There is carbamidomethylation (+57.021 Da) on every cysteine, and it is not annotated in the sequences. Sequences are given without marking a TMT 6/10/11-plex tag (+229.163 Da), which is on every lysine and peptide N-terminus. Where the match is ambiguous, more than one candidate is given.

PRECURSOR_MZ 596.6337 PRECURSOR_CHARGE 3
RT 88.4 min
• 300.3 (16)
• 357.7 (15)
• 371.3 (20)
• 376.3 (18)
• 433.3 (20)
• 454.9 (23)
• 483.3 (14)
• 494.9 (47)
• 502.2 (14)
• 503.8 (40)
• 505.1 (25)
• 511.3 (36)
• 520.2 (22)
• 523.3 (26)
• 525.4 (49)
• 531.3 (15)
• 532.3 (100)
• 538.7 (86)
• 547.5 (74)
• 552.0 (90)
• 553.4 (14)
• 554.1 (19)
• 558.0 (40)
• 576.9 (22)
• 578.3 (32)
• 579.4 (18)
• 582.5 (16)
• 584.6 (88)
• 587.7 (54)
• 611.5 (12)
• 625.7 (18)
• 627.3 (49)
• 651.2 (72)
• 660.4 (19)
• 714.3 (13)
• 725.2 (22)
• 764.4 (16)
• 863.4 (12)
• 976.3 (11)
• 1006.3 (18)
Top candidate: SQS[Phospho]LPTTLLS[Phospho]PVR (confidence 55%); alternatively S[Phospho]QSLPTTLLS[Phospho]PVR (confidence 35%); alternatively SQSLPT[Phospho]TLLS[Phospho]PVR (confidence 5%)
Matched peaks, assuming the first:
532.3,y9^2
651.2,y5
627.3,b4-H3PO4
503.8,b7-H2O^2
523.3,y9-H2O^2
725.2,b4
576.9,b9-H3PO4^2
520.2,y4-H2O or b8-H3PO4^2
371.3,y3
433.3,y7^2
660.4,b10-H3PO4^2
625.7,b9^2
764.4,y6
553.4,y5-H3PO4
483.3,y9-H3PO4^2

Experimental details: This sample is of Homo sapiens origin. Sample conditions: strain: HEK293T; material: cells; extract: phosphopeptide enrichment (Fe-NTA); fraction: 4. The protease here was trypsin. Run on Orbitrap Fusion Lumos, fragmented with CID. Low-resolution MS/MS; allow 0.5 m/z on fragment masses.